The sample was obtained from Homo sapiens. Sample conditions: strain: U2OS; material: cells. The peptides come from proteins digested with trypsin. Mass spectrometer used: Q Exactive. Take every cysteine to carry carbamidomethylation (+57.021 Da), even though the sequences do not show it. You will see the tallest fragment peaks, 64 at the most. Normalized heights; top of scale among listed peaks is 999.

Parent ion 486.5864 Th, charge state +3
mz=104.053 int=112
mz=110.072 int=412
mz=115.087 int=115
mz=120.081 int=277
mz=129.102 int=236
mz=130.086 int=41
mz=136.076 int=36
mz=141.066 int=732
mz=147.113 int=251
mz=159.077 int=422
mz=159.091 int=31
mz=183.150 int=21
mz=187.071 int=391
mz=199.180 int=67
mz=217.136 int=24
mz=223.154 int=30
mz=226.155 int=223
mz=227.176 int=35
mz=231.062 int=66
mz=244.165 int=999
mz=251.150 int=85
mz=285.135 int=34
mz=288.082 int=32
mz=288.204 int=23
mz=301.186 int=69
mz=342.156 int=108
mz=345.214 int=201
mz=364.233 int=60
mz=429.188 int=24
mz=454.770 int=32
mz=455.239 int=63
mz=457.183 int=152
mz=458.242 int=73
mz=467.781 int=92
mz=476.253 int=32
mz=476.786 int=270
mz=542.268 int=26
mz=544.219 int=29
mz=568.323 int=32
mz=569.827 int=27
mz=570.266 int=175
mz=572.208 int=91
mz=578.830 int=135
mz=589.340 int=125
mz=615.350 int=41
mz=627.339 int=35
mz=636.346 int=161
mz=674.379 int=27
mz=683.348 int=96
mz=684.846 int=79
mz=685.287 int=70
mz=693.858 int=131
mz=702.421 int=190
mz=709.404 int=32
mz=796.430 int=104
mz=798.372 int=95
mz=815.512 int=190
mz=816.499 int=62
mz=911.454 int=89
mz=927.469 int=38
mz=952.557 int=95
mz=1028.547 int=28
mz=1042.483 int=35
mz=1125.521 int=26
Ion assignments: 147.113 y1 +K; 244.165 y2 +P; 345.214 y3 +T; 476.253 y4 +M; 589.340 y5 +L; 702.421 y6 +L; 815.512 y7 +L; 952.557 y8 +H; 476.786 y8++; 578.830 y10++ +GF; 636.346 y11++ +D; 693.858 y12++ +D; 187.071 b2 +AD; 129.102 y1-H2O; 130.086 y1-NH3; 226.155 y2-H2O; 458.242 y4-H2O; 467.781 y8-H2O++; 569.827 y10-H2O++; 627.339 y11-H2O++; 684.846 y12-H2O++; 159.077 a2; 199.180 int LL-CO; 223.154 int HL-CO; 227.176 int LL; 231.062 int DD; 251.150 int HL; 285.135 int FH; 288.082 int DDG; 342.156 int GFH; 364.233 int HLL; 455.239 int GFHL; 457.183 int DGFH; 104.053 imm. M; 110.072 imm. H; 120.081 imm. F
Rank 1: ADDGFHLLLMTPK [99%]
Modified residues: none | Molecular formula: C66H104N16O19S | Calculated mass: 1456.7384 Da | Backbone bonds with an ion: 11 of 12 | Observed mass: 1456.737 Da | Residues the ladder does not order: G4-F5